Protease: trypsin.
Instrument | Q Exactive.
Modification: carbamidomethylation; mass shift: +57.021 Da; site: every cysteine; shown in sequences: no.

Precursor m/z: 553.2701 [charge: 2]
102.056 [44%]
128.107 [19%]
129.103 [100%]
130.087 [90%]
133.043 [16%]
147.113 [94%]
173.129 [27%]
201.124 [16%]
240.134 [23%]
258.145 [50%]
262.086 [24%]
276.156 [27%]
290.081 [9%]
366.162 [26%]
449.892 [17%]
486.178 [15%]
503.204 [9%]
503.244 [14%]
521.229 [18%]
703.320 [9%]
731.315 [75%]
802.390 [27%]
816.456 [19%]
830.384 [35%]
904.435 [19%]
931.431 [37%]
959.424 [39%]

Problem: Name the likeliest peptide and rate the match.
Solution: CEGRVEVEK - 99%

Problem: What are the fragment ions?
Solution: 129.103 -> y1-H2O+; 147.113 -> y1+; 130.087 -> y1-NH3+; 731.315 -> b6+; 258.145 -> y2-H2O+; 102.056 -> imm. E; 959.424 -> b8+; 931.431 -> a8+; 830.384 -> b7+; 276.156 -> y2+; 802.390 -> a7+; 366.162 -> b6++; 262.086 -> a2+; 816.456 -> y7+; 133.043 -> a1+; 486.178 -> b4-NH3+; 290.081 -> b2+; 703.320 -> a6+; 503.204 -> b4+

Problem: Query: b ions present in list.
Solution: b2, b4, b6, b7 and b8.

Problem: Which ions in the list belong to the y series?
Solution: y1, y2 and y7.